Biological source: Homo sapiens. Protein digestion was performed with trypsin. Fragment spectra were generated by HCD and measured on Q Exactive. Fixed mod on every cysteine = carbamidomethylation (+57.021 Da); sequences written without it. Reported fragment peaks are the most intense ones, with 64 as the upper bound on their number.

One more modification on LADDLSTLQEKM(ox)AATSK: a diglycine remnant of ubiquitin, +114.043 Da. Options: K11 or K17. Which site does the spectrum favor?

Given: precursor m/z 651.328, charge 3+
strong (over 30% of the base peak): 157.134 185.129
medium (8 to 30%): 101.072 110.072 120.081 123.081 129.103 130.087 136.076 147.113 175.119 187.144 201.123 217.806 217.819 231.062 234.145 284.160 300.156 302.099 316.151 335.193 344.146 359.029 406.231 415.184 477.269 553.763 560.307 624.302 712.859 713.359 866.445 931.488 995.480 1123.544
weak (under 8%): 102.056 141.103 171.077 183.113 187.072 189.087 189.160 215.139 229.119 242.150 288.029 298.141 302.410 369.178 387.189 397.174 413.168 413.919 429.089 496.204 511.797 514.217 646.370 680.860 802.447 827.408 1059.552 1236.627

K11, not K17, is consistent with y1 at 147.113, y2 at 234.145 and y3 at 335.193. Localized to K11: LADDLSTLQEK(gg)M(ox)AATSK.

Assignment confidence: 99%
Marked peaks: Imm-Q = 101.072; Imm-E = 102.056; y1-H2O = 129.103; y1-NH3 = 130.087; y1 = 147.113; a2 = 157.134; int(ST-H2O) = 171.077; int(LS-H2O) = 183.113; b2 = 185.129; int(AD) = 187.072; int(TL-CO) = 187.144; int(ST) = 189.087; int(LS) = 201.123; int(TL) = 215.139; int(DL) = 229.119; int(DD) = 231.062; y2 = 234.145; int(LQ) = 242.150; int(DLS-H2O) = 298.141; b3 = 300.156; int(ADD) = 302.099; int(DLS) = 316.151; y3 = 335.193; int(DDL) = 344.146; a4 = 387.189; b4-H2O = 397.174; y4 = 406.231; b4 = 415.184; y5 = 477.269; y9-NH3++ = 553.763; y6-CH4SO = 560.307; y6 = 624.302; y12-CH4SO++ = 680.860; y12++ = 712.859; y12++ iso1 = 713.359; y7-CH4SO = 802.447; y7 = 866.445; y8-CH4SO = 931.488; y8 = 995.480; y9-CH4SO = 1059.552; y9 = 1123.544; y10 = 1236.627